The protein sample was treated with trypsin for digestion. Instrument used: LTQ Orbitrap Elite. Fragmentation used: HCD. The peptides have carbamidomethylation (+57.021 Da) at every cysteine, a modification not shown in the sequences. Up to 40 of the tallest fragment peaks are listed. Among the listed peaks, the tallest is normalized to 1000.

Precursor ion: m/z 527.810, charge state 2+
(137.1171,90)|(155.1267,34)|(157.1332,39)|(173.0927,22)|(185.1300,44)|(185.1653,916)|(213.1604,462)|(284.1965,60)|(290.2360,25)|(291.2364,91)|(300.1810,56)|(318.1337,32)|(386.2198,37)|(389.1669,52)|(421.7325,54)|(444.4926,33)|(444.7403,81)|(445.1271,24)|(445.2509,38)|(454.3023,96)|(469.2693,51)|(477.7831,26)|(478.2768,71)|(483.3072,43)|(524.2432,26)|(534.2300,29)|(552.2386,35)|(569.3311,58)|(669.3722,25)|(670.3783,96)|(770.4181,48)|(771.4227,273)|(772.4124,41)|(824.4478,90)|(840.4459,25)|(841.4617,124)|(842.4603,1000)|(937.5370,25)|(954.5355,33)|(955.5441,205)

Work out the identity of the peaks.
842.4603: y7 | 185.1653: a2 | 213.1604: b2 | 771.4227: y6 | 955.5441: y8 | 454.3023: y3 | 670.3783: y5 | 291.2364: y2 | 137.1171: y1-H2O | 824.4478: y7-H2O | 478.2768: y8++ | 284.1965: b3 | 569.3311: y4 | 300.1810: internal YK[Label:13C(6)15N(2)] | 421.7325: y7++ | 389.1669: internal ATTD | 469.2693: y8-H2O++ | 185.1300: internal LA | 157.1332: internal LA-CO | 386.2198: y6++ | 155.1267: y1 | 318.1337: internal TTD | 937.5370: y8-H2O | 173.0927: internal AT

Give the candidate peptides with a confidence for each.
VLATTDYK[Label:13C(6)15N(2)]K[Label:13C(6)15N(2)]
ID confidence: confident

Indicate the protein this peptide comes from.
Free methionine-R-sulfoxide reductase (msrC, P76270), residues 150 to 158.